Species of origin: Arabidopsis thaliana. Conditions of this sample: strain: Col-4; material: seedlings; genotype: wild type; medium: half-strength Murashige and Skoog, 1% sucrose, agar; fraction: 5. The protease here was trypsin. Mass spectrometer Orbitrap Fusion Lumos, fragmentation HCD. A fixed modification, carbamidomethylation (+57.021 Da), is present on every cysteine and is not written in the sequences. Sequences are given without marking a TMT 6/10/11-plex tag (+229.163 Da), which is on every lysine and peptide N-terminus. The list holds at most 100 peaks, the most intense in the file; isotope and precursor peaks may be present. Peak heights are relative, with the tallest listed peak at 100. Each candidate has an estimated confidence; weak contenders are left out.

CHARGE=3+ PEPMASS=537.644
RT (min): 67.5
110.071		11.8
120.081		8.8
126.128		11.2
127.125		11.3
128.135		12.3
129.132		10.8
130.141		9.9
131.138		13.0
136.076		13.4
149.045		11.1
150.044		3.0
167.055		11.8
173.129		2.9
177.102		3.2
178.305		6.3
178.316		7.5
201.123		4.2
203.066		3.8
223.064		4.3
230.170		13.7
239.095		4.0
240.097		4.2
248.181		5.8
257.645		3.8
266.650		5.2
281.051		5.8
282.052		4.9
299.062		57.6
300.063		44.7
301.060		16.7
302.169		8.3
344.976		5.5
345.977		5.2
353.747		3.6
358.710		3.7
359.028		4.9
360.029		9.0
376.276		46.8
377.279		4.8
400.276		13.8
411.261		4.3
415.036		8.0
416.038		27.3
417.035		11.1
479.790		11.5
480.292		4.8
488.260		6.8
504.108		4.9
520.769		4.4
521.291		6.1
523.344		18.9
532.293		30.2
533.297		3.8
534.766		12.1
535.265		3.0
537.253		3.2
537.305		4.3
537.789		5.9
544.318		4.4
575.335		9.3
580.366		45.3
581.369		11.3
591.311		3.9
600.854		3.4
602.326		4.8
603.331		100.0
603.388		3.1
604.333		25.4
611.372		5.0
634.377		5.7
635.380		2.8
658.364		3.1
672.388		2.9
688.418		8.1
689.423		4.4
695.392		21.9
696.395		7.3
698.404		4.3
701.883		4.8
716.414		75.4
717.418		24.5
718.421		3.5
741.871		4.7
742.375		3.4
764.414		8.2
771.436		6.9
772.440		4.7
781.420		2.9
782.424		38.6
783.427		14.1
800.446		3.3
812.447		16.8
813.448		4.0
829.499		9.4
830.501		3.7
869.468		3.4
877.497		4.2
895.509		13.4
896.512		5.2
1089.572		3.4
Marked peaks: 376.276 y1 +K, 523.344 y2 +F, 580.366 y3 +G, 695.392 y4 +N(deam), 782.424 y5 +S, 895.509 y6 +L, 532.293 b3 +SSQ, 603.331 b4 +A, 716.414 b5 +L, 829.499 b6 +L, 764.414 y5-H2O, 877.497 y6-H2O, 698.404 b5-H2O, 575.335 a4, 688.418 a5, 173.129 int LS-CO, 201.123 int LS, 203.066 int SN(deam), 120.081 imm F, 230.170 intact tag, 126.128 tag reporter, 127.125 tag reporter, 128.135 tag reporter, 129.132 tag reporter, 130.141 tag reporter, 131.138 tag reporter, 377.279 y1 M+1, 533.297 b3 M+1, 581.369 y3 M+1, 604.333 b4 M+1, 689.423 a5 M+1, 696.395 y4 M+1, 717.418 b5 M+1, 718.421 b5 M+2, 783.427 y5 M+1, 830.501 b6 M+1, 896.512 y6 M+1
Interpretation: SSQALLSN(deam)GFK - 99%
Modified residues: deamidation on N8 | Formula: C66[13C]8H121N15[15N]2O22 | Theoretical neutral mass: 1609.9081 Da | Matched intensity: 57% | Bond coverage: 8 of 10 | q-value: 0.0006 | Measured neutral mass: 1609.910 Da | Order not shown by the fragments: S1-Q3